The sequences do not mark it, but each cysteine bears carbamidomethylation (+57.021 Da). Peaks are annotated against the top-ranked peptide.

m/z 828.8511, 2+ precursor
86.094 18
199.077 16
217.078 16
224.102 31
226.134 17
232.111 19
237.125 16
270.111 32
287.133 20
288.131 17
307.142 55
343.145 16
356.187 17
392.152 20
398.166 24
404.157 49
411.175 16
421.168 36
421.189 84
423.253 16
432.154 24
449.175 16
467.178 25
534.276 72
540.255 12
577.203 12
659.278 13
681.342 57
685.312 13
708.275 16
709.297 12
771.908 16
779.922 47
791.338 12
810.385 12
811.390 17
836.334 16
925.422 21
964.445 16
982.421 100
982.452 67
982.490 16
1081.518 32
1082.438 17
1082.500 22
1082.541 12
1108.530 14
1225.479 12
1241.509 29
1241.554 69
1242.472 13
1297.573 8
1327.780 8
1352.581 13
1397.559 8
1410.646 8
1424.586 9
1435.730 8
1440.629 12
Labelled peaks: 86.094 (immonium L/I), 217.078 (b2), 270.111 (b3-H2O), 307.142 (y2), 398.166 (b4-H2O), 404.157 (y3-NH3), 421.189 (y3), 432.154 (int(CVGD)), 534.276 (y4), 681.342 (y5), 810.385 (y6), 925.422 (y7), 982.421 (y8), 1081.518 (y9), 1241.509 (y10), 1352.581 (y11-NH3), 1440.629 (y12)
Interpretation: ESAQCVGDEFLNCK (confidence 0.99)
Modifications: only the fixed ones
Precursor error: -2.6 ppm
Backbone bonds with an ion: 10 of 13
Protein: Sorting nexin-8 (SNX8, Q9Y5X2)
Residues: 188-201
Protein's organism: Homo sapiens
Neutral mass: 1655.688 Da

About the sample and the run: Sample source (organism): Homo sapiens. Deep one-shot shotgun proteome profiling of an adult human dermal fibroblast cell line using a two-meter monolithic silica C18 capillary column without prefractionation. Triplicate measurements were merged to build a customised protein database for a project on iPS cells. The digestion used trypsin. Spectra were acquired on TripleTOF 5600.